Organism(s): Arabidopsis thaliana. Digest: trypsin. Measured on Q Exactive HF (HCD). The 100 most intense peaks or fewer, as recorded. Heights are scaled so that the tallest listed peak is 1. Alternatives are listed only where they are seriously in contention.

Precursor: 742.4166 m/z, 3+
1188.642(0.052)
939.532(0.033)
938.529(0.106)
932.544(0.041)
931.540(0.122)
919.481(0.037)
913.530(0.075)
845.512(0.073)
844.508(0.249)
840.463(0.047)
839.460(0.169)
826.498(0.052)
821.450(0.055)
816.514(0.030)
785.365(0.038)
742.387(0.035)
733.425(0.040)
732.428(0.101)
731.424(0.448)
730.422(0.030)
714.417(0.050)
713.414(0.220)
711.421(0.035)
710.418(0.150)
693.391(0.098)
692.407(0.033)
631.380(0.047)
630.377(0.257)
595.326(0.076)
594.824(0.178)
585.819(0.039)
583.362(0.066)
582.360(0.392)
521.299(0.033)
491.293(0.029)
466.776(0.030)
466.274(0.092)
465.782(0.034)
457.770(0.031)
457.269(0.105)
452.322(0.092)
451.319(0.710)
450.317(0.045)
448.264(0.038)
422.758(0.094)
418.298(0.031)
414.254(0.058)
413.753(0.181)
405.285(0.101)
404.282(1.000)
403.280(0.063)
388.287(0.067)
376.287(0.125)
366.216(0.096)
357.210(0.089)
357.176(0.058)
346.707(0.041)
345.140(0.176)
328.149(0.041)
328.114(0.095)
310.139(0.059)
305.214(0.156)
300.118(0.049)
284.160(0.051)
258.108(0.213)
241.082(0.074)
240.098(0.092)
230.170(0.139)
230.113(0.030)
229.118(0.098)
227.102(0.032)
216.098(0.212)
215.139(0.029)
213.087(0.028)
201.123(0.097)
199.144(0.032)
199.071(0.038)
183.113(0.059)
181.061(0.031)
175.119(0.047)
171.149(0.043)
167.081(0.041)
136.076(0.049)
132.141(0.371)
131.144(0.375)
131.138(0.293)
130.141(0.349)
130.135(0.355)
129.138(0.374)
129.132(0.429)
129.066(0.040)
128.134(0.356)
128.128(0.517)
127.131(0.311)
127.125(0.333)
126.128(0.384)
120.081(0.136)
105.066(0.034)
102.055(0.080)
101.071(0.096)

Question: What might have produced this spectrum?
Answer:
#1 [TMTpro]-VPETLSQEVVEQMK[TMTpro] - 0.99

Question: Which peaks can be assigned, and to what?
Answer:
m/z 451.319: y1 +K[TMTpro]
m/z 582.360: y2 +M
m/z 710.418: y3 +Q
m/z 839.460: y4 +E
m/z 938.529: y5 +V
m/z 404.282: b1 +[TMTpro]-V
m/z 630.377: b3 +PE
m/z 731.424: b4 +T
m/z 844.508: b5 +L
m/z 931.540: b6 +S
m/z 1188.642: b8 +QE
m/z 692.407: y3-H2O
m/z 693.391: y3-NH3
m/z 821.450: y4-H2O
m/z 713.414: b4-H2O
m/z 826.498: b5-H2O
m/z 913.530: b6-H2O
m/z 376.287: a1
m/z 816.514: a5
m/z 171.149: internal-VV-CO
m/z 183.113: internal-LS-H2O
m/z 199.144: internal-VV
m/z 201.123: internal-LS
m/z 215.139: internal-TL
m/z 216.098: internal-SQ
m/z 227.102: internal-PE
m/z 229.118: internal-EV
m/z 230.113: internal-QE-CO
m/z 240.098: internal-QE-H2O
m/z 258.108: internal-QE
m/z 310.139: internal-PET-H2O
m/z 328.149: internal-PET
m/z 345.140: internal-SQE
m/z 357.176: internal-QEV
m/z 101.071: Q immonium
m/z 102.055: E immonium
m/z 305.214: intact tag
m/z 126.128: reporter
m/z 127.125: reporter
m/z 127.131: reporter
m/z 128.128: reporter
m/z 128.134: reporter
m/z 129.132: reporter
m/z 129.138: reporter
m/z 130.135: reporter
m/z 130.141: reporter
m/z 131.138: reporter
m/z 131.144: reporter
m/z 132.141: reporter
m/z 405.285: b1 isotope
m/z 452.322: y1 isotope
m/z 583.362: y2 isotope
m/z 631.380: b3 isotope
m/z 711.421: y3 isotope
m/z 714.417: b4-H2O isotope
m/z 732.428: b4 isotope
m/z 733.425: b4 2nd isotope
m/z 840.463: y4 isotope
m/z 845.512: b5 isotope
m/z 932.544: b6 isotope
m/z 939.532: y5 isotope

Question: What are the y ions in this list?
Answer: y1, y2, y3, y4 and y5.